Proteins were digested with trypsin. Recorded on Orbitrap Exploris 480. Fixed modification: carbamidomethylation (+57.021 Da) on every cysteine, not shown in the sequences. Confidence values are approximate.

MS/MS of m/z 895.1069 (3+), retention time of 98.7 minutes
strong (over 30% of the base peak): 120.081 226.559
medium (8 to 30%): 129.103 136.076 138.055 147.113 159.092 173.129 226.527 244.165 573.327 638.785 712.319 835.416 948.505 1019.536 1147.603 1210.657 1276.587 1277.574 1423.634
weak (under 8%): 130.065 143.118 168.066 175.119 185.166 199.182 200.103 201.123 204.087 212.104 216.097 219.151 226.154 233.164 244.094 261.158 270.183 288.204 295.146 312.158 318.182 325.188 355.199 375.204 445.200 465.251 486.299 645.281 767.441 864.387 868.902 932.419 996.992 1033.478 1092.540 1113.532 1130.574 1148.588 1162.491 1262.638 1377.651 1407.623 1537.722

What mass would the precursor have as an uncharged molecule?
The neutral mass is 2682.299 Da, from (m/z − 1.00728) × 3.

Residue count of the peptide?
Its length is 22 residues.

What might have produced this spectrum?
VFQQEHYTENFIQAIFDSIEPK
Confidence: high, 99%
Alternatives: none in contention

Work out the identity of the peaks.
y1: 147.113
y2: 244.165
y4: 486.299
y5: 573.327
y7: 835.416
y8: 948.505
y9: 1019.536
y10: 1147.603
b3: 375.204
b7: 932.419
b8: 1033.478
b10 2+: 638.785
b11: 1423.634
b11 2+: 712.319
y1-H2O: 129.103
y2-H2O: 226.154
y3-H2O: 355.199
y10-NH3: 1130.574
a2: 219.151
F immonium: 120.081
Y immonium: 136.076

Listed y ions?
y1, y2, y4, y5, y7, y8, y9 and y10.

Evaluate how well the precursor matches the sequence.
Expected m/z 895.1061; deviation +0.9 ppm.